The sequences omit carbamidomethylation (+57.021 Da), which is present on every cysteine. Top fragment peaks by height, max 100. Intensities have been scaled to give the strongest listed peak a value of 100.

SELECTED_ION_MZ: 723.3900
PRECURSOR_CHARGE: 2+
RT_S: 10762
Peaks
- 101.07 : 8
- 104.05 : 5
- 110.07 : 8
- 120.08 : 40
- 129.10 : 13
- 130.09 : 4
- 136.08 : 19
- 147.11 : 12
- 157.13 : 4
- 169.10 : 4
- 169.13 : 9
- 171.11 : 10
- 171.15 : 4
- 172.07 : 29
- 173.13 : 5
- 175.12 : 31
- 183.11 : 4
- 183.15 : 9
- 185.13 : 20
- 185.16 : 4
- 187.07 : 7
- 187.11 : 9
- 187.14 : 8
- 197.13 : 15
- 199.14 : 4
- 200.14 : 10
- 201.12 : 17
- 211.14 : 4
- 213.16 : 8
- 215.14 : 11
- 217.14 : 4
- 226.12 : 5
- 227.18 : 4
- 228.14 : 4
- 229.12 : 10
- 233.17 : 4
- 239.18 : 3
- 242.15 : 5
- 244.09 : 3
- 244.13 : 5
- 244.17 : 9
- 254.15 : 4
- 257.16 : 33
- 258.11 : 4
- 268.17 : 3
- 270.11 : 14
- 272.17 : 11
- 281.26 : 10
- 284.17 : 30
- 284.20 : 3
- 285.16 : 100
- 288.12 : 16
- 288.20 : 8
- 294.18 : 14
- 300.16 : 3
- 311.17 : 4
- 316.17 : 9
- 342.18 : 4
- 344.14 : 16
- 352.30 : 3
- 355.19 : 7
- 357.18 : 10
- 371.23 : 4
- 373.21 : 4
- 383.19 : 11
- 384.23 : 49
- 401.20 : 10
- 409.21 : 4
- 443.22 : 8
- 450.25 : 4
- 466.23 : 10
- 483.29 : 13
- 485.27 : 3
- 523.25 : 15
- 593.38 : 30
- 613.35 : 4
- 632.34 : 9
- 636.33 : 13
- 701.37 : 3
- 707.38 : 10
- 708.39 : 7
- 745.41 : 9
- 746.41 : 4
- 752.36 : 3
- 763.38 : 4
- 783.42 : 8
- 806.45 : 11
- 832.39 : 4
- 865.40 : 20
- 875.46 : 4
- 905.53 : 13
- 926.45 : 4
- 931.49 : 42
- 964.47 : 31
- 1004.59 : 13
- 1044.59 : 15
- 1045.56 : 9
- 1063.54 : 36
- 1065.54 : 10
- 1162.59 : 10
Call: [+42.0106]-GALVVVNDLGGDFK
Probability correct: 90%
Competing matches: nothing close
PTMs: acetylation on the N-terminus
Error: +6.4 ppm
Explained intensity: 19%
Source protein: Peroxisomal multifunctional enzyme type 2 (HSD17B4, P51659)
Position in protein: 33-46
Protein's organism: Homo sapiens
Ion assignments: 147.11 -> y1 | 294.18 -> y2 | 409.21 -> y3 | 466.23 -> y4 | 523.25 -> y5 | 636.33 -> y6 | 865.40 -> y8 | 964.47 -> y9 | 1063.54 -> y10 | 1162.59 -> y11 | 129.10 -> y1-H2O | 130.09 -> y1-NH3 | 120.08 -> imm F

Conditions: The sample material stems from Homo sapiens. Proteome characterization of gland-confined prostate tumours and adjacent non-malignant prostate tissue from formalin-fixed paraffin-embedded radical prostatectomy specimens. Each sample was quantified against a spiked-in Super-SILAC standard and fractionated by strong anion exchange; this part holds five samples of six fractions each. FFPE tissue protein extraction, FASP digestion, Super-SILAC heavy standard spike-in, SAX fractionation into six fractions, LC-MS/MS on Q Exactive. Conditions of this sample: material: prostate tissue, formalin-fixed paraffin-embedded; method: Super-SILAC spike-in standard, SAX fractionation, Q Exactive; extract: whole cell protein extract, FASP digest. Enzymatic digestion was performed using trypsin. Fragmentation by HCD.